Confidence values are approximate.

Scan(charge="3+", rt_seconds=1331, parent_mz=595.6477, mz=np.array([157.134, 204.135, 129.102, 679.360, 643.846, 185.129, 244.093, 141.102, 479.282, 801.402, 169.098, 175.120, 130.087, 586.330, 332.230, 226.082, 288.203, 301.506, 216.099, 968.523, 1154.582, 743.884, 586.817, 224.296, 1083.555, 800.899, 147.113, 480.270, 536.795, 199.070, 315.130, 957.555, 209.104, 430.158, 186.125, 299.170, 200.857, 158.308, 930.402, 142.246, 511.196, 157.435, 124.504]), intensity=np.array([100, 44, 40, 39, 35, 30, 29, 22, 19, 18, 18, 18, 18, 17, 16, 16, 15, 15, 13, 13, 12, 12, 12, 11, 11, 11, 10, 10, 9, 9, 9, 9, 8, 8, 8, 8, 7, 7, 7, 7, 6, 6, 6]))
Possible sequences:
#1 ALNEADVDNNRGALK[+57.0215]K | leaning, 75%
#2 something else | doubtful, 25%
Observed mass: 1783.921 Da
Peak assignments: {"147.113": "y1", "332.230": "y2", "957.555": "y8", "479.282": "y8++", "536.795": "y9++", "586.330": "y10++", "643.846": "y11++", "679.360": "y12++", "743.884": "y13++", "800.899": "y14++", "185.129": "b2", "299.170": "b3", "129.102": "y1-H2O", "130.087": "y1-NH3", "157.134": "a2", "216.099": "int NE-CO", "226.082": "int NE-H2O", "244.093": "int NE", "315.130": "int NEA", "430.158": "int NEAD", "801.402": "y14++ isotope"}

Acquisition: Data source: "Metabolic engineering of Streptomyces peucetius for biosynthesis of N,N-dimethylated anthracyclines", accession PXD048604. Source species: Streptomyces peucetius subsp. caesius. Proteolytic enzyme: trypsin. The fragmentation method was HCD, and the measurements were made on Q Exactive HF.